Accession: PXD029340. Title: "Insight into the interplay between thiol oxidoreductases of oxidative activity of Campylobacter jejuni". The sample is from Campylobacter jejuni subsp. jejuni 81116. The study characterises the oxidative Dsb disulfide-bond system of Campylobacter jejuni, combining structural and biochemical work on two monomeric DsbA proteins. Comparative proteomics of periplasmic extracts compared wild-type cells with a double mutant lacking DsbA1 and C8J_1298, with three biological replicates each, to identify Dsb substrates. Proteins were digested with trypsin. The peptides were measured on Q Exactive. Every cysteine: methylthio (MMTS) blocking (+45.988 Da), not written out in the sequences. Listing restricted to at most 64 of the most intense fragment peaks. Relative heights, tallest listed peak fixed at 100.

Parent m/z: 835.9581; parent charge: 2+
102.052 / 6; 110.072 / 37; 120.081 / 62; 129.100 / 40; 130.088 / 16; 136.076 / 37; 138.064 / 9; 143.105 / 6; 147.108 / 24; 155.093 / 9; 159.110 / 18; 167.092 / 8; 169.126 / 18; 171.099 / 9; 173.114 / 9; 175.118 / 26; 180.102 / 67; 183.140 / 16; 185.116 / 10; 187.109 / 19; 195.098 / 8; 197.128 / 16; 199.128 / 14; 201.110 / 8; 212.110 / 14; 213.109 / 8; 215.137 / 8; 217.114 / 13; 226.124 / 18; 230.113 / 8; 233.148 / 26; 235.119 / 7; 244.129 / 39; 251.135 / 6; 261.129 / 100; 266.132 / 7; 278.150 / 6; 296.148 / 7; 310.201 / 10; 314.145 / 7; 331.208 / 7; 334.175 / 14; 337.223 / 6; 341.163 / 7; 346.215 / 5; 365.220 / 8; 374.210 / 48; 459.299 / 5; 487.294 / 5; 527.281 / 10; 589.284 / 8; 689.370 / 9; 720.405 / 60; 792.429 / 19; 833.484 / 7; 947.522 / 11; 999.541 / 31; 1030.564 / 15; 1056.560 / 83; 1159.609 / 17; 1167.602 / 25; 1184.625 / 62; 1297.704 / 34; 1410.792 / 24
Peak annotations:
* 175.12 = y1
* 197.13 = b2-CH4SO
* 261.13 = b2
* 331.21 = y3
* 346.22 = a3
* 374.21 = b3
* 459.30 = a4
* 487.29 = b4
* 689.37 = y6
* 999.54 = y9
* 1056.56 = y10
* 1167.60 = y11-NH3
* 1184.63 = y11
* 1297.70 = y12
* 1410.79 = y13
Peptide matches:
#1 IM(ox)IIQGPNVNMLGVR, 0.99
Precursor mass error: +0.5 ppm
Bond coverage: 8 of 14
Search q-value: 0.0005
From protein: 3-dehydroquinate dehydratase (aroQ, A8FJM2)
Species: Campylobacter jejuni
Measured neutral mass: 1669.902 Da